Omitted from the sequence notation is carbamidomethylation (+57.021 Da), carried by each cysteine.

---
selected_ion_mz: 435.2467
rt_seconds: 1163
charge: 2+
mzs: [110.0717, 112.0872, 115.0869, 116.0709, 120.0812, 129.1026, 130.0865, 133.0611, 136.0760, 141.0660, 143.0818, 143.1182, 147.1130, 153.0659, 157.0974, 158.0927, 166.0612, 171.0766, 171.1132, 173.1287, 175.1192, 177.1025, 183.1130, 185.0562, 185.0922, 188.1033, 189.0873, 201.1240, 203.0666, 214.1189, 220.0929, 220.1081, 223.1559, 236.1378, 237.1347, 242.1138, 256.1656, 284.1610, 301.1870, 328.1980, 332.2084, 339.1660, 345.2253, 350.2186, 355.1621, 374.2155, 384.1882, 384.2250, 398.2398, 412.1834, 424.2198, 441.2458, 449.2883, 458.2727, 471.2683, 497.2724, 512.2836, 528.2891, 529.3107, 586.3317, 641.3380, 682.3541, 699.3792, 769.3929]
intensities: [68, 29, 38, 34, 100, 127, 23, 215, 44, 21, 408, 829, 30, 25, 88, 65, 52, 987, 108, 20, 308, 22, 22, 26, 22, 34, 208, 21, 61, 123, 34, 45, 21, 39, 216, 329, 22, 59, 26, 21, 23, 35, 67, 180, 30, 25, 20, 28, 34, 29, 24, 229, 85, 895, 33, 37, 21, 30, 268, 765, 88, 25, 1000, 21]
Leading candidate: GLP[Oxidation]GAP[Oxidation]GLR
Conf.: very likely
Modified residues: oxidation on P3 and oxidation on P6; Error: +2.5 ppm; Explained intensity: 74%; Bonds covered: 6 of 8; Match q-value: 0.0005; From protein: Collagen type II alpha 1 chain (COL2A1, A0A5F5PIB7); Observed mass: 868.479 Da; Order taken from the database: G1-L2, G7-L8
Interpreted peaks: 699.3792 is y7, 171.0766 is int P[Oxidation]G, 458.2727 is y4, 143.1182 is a2, 586.3317 is y6, 143.0818 is int P[Oxidation]G-CO, 242.1138 is int P[Oxidation]GA, 175.1192 is y1, 529.3107 is y5, 441.2458 is y4-NH3, 171.1132 is b2, 157.0974 is int AP[Oxidation]-CO, 345.2253 is y3, 158.0927 is y1-NH3, 284.1610 is b3, 355.1621 is int P[Oxidation]GAP[Oxidation], 412.1834 is int P[Oxidation]GAP[Oxidation]G, 112.0872 is R-NH3 immonium, 682.3541 is y7-NH3, 185.0922 is int AP[Oxidation], 256.1656 is a3, 328.1980 is y3-NH3, 512.2836 is y5-NH3

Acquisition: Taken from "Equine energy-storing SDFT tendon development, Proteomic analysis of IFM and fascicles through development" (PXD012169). Taxonomy: Equus caballus. Protease for the digest: trypsin. For these measurements the instrument was Q Exactive.